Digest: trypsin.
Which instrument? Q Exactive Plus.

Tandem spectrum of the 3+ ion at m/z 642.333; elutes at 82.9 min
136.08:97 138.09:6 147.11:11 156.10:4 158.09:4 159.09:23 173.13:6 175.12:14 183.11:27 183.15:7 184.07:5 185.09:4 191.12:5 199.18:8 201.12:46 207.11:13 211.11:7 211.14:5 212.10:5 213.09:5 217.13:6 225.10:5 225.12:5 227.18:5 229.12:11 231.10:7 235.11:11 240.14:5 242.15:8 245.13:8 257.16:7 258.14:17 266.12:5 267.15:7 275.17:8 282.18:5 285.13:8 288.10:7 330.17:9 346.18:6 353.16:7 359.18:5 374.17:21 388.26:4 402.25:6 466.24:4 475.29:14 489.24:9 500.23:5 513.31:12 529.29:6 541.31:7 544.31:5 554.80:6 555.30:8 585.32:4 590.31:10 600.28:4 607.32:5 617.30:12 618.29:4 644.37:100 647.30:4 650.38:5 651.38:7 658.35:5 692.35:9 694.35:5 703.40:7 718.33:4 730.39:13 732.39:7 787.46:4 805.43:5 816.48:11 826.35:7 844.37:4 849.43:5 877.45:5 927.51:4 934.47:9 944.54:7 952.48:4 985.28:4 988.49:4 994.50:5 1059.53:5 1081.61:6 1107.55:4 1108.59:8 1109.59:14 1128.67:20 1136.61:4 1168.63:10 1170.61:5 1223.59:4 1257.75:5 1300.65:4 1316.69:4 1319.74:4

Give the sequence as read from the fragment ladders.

Precursor m/z = 642.333, charge = 3+, neutral mass = 1923.977 Da.

y series from the C-terminal end, starting value H2O + H+ (19.018):
y1 147.11: +128.09 = K
y2 275.17: +128.06 = Q
y3 388.26: +113.09 = L/I
y4 475.29: +87.03 = S
y5 590.31: +115.02 = D
y6 703.40: +113.09 = L/I
y7 816.48: +113.08 = L/I
y8 944.54: +128.06 = Q
y9 1081.61: +137.07 = H
y10 1168.63: +87.02 = S
What is left from the last y ion to MH+: 756.35 = a gap (residues unknown)

That gives [756.35 Da]SHQLLDSLQK; these steps do not settle the rest. Any L could be I.

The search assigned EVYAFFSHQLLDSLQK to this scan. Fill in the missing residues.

The gap of 756.35 is EVYAFF, calculated 756.348.
The peptide's calculated mass is 1923.973 Da.

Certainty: firm
Annotated peaks:
136.08	immonium Y
138.09	y_2++
147.11	y_1
201.12	a_2
211.11	b_2-H2O
229.12	b_2
257.16	y_2-H2O
258.14	y_2-NH3
275.17	y_2
353.16	internal-SHQ
374.17	b_3-H2O
388.26	y_3
466.24	internal-SHQL
475.29	y_4
541.31	y_9++
590.31	y_5
658.35	y_11++
703.40	y_6
816.48	y_7
927.51	y_8-NH3
944.54	y_8
1081.61	y_9
1168.63	y_10